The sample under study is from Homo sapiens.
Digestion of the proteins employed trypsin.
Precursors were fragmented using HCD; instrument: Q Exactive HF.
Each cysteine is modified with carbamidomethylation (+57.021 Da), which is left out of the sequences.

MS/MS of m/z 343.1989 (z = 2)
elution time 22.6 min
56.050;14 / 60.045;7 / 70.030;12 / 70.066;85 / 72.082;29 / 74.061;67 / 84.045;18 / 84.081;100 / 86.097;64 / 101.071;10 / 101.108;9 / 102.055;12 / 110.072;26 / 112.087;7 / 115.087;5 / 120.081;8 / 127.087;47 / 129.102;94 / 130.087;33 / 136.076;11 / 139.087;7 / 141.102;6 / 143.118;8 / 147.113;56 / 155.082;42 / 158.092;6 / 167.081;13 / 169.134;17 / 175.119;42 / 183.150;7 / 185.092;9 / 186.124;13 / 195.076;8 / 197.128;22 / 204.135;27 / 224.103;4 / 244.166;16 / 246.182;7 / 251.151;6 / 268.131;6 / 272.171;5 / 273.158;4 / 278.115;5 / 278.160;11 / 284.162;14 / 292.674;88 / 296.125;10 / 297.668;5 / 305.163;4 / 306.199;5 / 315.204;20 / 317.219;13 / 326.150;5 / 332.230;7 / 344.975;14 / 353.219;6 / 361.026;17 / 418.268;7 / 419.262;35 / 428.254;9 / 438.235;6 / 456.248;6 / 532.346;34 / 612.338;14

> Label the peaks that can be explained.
{"147.113": "y1", "244.166": "y2", "315.204": "y3", "251.151": "y5++", "185.092": "b2", "284.162": "b3", "129.102": "y1-H2O", "130.087": "y1-NH3", "167.081": "b2-H2O", "60.045": "a1", "70.066": "imm P", "72.082": "imm V", "84.081": "imm K-NH3", "101.108": "imm K"}

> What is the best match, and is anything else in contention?
SPVSAPK
Match confidence: 0.90

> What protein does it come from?
Krueppel-like factor 10 (KLF10, Q13118), residues 140 to 146.

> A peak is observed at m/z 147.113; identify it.
At m/z 147.113 the ion is y1, which denotes the last residue (K), charge 1+.